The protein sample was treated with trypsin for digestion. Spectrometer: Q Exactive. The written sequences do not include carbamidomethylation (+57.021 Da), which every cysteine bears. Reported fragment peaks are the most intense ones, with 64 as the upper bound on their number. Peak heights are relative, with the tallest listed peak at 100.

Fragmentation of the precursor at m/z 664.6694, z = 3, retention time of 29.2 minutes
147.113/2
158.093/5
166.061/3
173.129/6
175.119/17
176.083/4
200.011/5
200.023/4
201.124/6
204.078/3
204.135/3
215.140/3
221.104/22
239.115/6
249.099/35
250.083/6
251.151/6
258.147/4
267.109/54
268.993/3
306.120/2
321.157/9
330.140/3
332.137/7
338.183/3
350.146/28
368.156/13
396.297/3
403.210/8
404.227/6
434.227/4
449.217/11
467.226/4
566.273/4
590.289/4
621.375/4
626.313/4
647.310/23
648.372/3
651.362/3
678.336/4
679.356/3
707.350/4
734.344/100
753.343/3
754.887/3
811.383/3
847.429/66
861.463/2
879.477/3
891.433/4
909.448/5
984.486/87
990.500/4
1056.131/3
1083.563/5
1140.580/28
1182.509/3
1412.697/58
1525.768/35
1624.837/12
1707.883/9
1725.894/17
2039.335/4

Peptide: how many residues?
A total of 19 residues.

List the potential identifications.
EHTVIGSQGVHLSGGETQR
Posterior probability: 99%
Alternative assignments: none

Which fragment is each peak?
ion	m/z
y1-NH3	158.093
int(TV-CO)	173.129
y1	175.119
int(TV)	201.124
a2	239.115
b2-H2O	249.099
int(HL)	251.151
int(IGS)	258.147
b2	267.109
int(GSQG)	330.140
int(HTV)	338.183
b3-H2O	350.146
b3	368.156
y3	404.227
b4-H2O	449.217
b4	467.226
y5	590.289
y12-NH3++	626.313
y6	647.310
y13++	678.336
y7	734.344
y15-NH3++	754.887
y8	847.429
b9-H2O	891.433
b9	909.448
y9	984.486
b10-H2O	990.500
y10	1083.563
y11	1140.580
y14	1412.697
y15	1525.768
y16	1624.837
y17-H2O	1707.883
y17	1725.894

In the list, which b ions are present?
b2, b3, b4 and b9.

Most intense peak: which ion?
Ion: y7. m/z: 734.344. Corresponds to the last 7 residues (SGGETQR), charge 1+.

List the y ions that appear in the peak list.
y1, y3, y5, y6, y7, y8, y9, y10, y11, y13, y14, y15, y16 and y17.